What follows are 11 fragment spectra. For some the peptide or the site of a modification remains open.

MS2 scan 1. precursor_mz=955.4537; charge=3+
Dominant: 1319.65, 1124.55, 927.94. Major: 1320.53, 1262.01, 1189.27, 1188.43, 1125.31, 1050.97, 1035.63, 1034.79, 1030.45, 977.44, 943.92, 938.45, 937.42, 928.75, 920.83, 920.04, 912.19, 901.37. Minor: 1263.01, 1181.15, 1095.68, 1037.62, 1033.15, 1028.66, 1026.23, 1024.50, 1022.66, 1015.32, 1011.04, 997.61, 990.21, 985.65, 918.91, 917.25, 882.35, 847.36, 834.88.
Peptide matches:
1) LNDFQFFVGESMKDDATYVLAYYK [0.90]
Modifications: none
Mass error: -0.8 ppm
Explained intensity: 15%
Bond coverage: 5 of 23
Protein's organism: Selaginella moellendorffii
Precursor neutral mass: 2863.339 Da
What each peak is: 834.88: y_14²⁺, 977.44: y_17²⁺ +VGE, 1050.97: y_18²⁺ +F, 1188.43: y_20²⁺ +QF, 1262.01: y_21²⁺ +F, 1095.68: b_19-H2O²⁺

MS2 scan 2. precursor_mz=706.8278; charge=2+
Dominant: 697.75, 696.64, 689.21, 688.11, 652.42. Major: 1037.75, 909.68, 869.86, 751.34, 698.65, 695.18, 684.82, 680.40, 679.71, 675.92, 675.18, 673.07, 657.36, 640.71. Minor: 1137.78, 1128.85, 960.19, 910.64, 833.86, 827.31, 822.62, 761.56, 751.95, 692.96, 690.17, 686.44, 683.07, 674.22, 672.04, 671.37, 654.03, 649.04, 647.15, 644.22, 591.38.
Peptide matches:
1) M(ox)EVQSAVFSQDR [0.90]
Modifications: oxidation on M1
Mass error: +0.6 ppm
Explained intensity: 18%
Bond coverage: 5 of 11
Precursor neutral mass: 1411.641 Da
What each peak is: 652.42: y_5, 751.34: y_6 +V, 822.62: y_7 +A, 909.68: y_8 +S, 1037.75: y_9 +Q, 591.38: b_5, 761.56: b_7 +AV, 910.64: y_8 M+1

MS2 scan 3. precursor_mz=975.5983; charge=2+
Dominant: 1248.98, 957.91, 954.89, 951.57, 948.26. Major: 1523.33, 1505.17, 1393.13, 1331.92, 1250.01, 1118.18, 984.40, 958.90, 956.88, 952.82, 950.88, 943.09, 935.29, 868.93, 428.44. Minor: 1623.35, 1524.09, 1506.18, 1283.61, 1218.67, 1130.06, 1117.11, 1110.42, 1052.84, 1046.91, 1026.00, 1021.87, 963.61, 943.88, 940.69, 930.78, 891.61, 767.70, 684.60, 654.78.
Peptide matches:
1) TLITEGSPALSLLLIPALK [0.90]
Modifications: none
Mass error: +0.4 ppm
Explained intensity: 33%
Bond coverage: 7 of 18
Protein's organism: Selaginella moellendorffii
Precursor neutral mass: 1949.182 Da
What each peak is: 428.44: y_4, 654.78: y_6 +LI, 767.70: y_7 +L, 1248.98: y_12, 1393.13: y_14 +GS, 1623.35: y_16 +TE, 868.93: y_17²⁺ +I, 1523.33: b_15, 950.88: y_9-NH3, 684.60: b_7-H2O, 1052.84: b_11-H2O, 1505.17: b_15-H2O or y_15-NH3, 1250.01: y_12 M+1

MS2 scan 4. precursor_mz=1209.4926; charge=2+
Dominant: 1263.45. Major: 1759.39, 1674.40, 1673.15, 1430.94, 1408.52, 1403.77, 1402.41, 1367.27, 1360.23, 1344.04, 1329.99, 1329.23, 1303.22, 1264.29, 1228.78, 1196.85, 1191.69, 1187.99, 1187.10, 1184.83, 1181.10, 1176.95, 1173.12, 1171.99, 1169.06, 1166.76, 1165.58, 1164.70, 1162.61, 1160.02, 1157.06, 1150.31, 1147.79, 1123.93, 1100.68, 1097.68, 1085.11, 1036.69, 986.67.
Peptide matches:
1) GGEEDEELESDGANYQLEM(ox)MR [0.50]
2) GGEEDEELESDGANYQLEMM(ox)R [0.40]
Positional isomers that this scan does not fully resolve.
Precursor neutral mass: 2416.971 Da
What each peak is, taking the likeliest candidate: 986.67: y_7, 1100.68: y_8 +N, 1171.99: y_9 +A, 1228.78: y_10 +G, 1344.04: y_11 +D, 1430.94: y_12 +S, 1673.15: y_14 +LE

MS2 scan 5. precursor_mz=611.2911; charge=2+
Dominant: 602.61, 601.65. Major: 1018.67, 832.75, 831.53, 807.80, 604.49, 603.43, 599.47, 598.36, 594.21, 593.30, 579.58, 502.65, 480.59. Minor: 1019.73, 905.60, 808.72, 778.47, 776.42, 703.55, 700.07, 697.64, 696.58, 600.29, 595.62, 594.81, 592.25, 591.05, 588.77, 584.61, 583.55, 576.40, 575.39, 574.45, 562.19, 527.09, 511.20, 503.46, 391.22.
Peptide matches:
1) DFQQEQEIGK [0.99]
Modifications: none
Mass error: +0.3 ppm
Explained intensity: 30%
Bond coverage: 7 of 9
Protein's organism: Selaginella moellendorffii
Precursor neutral mass: 1220.568 Da
What each peak is: 574.45: y_5, 703.55: y_6 +E, 831.53: y_7 +Q, 480.59: y_8²⁺ +Q, 391.22: b_3 +DFQ, 776.42: b_6 +QEQ, 905.60: b_7 +E, 1018.67: b_8 +I, 602.61: p-H2O²⁺, 1019.73: b_8 M+1

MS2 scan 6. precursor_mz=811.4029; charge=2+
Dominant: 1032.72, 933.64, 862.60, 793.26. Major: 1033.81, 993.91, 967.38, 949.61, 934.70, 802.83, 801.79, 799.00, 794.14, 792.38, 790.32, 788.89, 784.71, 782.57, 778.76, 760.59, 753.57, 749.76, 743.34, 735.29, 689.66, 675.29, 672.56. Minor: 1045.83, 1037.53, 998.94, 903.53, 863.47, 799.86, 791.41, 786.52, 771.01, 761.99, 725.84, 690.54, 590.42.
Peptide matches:
1) IYNQAVAPNFEAER [0.60]
Precursor neutral mass: 1620.791 Da
What each peak is: 862.60: y_7, 933.64: y_8 +A, 1032.72: y_9 +V, 590.42: b_5, 689.66: b_6 +V, 760.59: b_7 +A, 672.56: b_6-NH3, 802.83: p-H2O²⁺, 690.54: b_6 M+1, 863.47: y_7 M+1, 934.70: y_8 M+1, 1033.81: y_9 M+1

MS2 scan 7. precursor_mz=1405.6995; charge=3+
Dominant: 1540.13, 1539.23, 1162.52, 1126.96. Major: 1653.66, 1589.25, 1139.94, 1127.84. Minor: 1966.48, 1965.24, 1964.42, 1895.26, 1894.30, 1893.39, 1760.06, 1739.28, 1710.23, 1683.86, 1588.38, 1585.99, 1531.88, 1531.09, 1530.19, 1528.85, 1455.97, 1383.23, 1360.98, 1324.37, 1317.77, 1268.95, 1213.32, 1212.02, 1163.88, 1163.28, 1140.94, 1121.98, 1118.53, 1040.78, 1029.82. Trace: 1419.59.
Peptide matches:
1) SSQPLSVVIEVPTNNDIVAPGAEVVNGPDDTASSQLEFYR [0.60]
Precursor neutral mass: 4214.077 Da
What each peak is: 1029.82: y_8, 1528.85: y_13, 1585.99: y_14 +G, 1126.96: y_21²⁺, 1162.52: y_22²⁺ +A, 1212.02: y_23²⁺ +V, 1588.38: y_30²⁺, 1040.78: b_10, 1139.94: b_11 +V, 1893.39: b_18, 1964.42: b_19 +A, 1530.19: y_29-H2O²⁺, 1121.98: b_11-H2O, 1140.94: b_11 M+1, 1894.30: b_18 M+1, 1965.24: b_19 M+1

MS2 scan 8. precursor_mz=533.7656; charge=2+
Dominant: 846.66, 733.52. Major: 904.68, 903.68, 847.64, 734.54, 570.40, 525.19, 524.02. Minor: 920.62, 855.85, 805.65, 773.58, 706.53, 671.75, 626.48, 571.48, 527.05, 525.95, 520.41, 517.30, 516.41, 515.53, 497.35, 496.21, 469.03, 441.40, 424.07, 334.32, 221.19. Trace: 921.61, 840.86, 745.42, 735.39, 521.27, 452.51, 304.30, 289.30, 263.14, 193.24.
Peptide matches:
1) YGLYEFFK [0.99]
Modifications: none
Mass error: -0.5 ppm
Explained intensity: 75%
Bond coverage: 7 of 7
Precursor neutral mass: 1065.517 Da
What each peak is: 441.40: y_3 +FFK, 570.40: y_4 +E, 733.52: y_5 +Y, 846.66: y_6 +L, 424.07: y_6²⁺, 903.68: y_7 +G, 452.51: y_7²⁺, 221.19: b_2 +YG, 334.32: b_3 +L, 497.35: b_4 +Y, 626.48: b_5 +E, 773.58: b_6 +F, 920.62: b_7 +F, 193.24: a_2, 745.42: a_6, 525.19: p-H2O²⁺, 571.48: y_4 M+1, 734.54: y_5 M+1, 847.64: y_6 M+1, 904.68: y_7 M+1, 921.61: b_7 M+1

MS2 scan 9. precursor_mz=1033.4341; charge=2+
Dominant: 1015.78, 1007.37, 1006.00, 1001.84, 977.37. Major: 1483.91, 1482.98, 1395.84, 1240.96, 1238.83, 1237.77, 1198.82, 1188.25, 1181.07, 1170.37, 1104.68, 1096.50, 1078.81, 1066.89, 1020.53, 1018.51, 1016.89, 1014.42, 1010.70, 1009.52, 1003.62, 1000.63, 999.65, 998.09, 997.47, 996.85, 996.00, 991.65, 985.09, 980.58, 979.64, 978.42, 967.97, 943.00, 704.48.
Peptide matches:
1) IPEEDSSAEEQEEETTDK [0.90]
Modifications: none
Mass error: +2.0 ppm
Explained intensity: 6%
Bond coverage: 3 of 17
Precursor neutral mass: 2064.854 Da
What each peak is: 979.64: y_8, 1237.77: y_10 +EE, 1395.84: y_12 +SA

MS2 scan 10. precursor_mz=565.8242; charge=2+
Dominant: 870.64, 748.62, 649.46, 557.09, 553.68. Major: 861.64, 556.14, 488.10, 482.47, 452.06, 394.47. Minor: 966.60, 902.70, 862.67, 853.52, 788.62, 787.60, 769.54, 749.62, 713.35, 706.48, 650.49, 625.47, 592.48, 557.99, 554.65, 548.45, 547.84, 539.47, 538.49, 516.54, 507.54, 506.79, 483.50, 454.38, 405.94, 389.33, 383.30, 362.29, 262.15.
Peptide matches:
1) GVIIVGETGTGK [0.99]
Modifications: none
Mass error: -0.4 ppm
Explained intensity: 47%
Bond coverage: 6 of 11
Precursor neutral mass: 1129.634 Da
What each peak is: 362.29: y_4, 592.48: y_6 +ET, 649.46: y_7 +G, 748.62: y_8 +V, 861.64: y_9 +I, 488.10: y_10²⁺ +I, 383.30: b_4, 482.47: b_5 +V, 539.47: b_6 +G, 769.54: b_8 +ET, 966.60: b_11-H2O, 454.38: a_5, 557.09: p-H2O²⁺, 483.50: b_5 M+1, 749.62: y_8 M+1, 862.67: y_9 M+1

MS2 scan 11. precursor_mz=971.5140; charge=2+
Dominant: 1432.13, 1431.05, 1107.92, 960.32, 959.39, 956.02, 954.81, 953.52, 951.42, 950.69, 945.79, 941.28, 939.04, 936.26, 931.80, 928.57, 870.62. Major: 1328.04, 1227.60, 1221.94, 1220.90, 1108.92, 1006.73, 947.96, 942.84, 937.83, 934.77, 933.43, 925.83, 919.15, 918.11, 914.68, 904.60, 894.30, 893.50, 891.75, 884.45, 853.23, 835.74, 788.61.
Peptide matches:
1) VGGPSNPLLTDGGLSTTISR [0.90]
Modifications: none
Mass error: -1.7 ppm
Explained intensity: 17%
Bond coverage: 5 of 19
Precursor neutral mass: 1941.013 Da
What each peak is: 891.75: y_9, 1006.73: y_10 +D, 1107.92: y_11 +T, 1220.90: y_12 +L, 1431.05: y_14 +PL, 835.74: b_9, 1108.92: y_11 M+1

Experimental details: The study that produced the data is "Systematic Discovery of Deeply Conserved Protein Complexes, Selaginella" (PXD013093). Organism(s): Selaginella moellendorffii. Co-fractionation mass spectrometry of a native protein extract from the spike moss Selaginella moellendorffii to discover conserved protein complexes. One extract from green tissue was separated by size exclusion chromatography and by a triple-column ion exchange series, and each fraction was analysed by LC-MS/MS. Protein digestion was performed with trypsin. The experiment used Orbitrap Fusion Lumos as its mass spectrometer. Fragments were measured at unit resolution, so match them within 0.5 m/z.